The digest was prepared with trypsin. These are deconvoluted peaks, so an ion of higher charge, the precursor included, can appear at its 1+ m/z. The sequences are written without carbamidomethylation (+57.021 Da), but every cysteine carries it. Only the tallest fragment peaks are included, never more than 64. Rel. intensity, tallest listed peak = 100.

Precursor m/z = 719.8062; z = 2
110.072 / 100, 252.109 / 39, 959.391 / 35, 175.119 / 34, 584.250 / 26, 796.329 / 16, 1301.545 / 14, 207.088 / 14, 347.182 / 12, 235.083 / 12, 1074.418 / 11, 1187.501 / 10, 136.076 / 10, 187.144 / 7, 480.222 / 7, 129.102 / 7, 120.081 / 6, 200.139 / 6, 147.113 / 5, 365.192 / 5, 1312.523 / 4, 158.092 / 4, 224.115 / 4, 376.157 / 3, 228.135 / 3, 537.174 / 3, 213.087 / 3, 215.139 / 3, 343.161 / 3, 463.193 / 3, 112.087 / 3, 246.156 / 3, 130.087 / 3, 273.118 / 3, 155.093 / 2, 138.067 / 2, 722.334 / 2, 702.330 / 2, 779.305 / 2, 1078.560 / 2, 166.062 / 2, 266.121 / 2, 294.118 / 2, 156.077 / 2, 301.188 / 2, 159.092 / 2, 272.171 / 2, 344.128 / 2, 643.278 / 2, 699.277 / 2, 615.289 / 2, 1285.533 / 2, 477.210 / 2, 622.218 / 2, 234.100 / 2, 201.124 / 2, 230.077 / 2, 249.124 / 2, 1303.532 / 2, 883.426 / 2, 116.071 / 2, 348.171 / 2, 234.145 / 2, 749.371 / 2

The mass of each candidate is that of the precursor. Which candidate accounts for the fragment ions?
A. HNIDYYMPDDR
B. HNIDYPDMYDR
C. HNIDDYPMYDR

B, HNIDYPDMYDR. The b and y ions that match come to 10 for A, 12 for B and 9 for C.

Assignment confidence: firm, 99%
Assigned peaks:
175.119: y1
584.250: y4
699.277: y5
796.329: y6
959.391: y7
1074.418: y8
1187.501: y9
1301.545: y10
252.109: b2
365.192: b3
480.222: b4
643.278: b5
158.092: y1-NH3
273.118: y2-NH3
779.305: y6-NH3
234.100: b2-H2O
235.083: b2-NH3
347.182: b3-H2O
463.193: b4-NH3
224.115: a2
615.289: a5
200.139: internal NI-CO
213.087: internal PD
228.135: internal NI
343.161: internal NID
344.128: internal PDM
622.218: internal PDMYD
110.072: immonium H
112.087: immonium R-NH3
136.076: immonium Y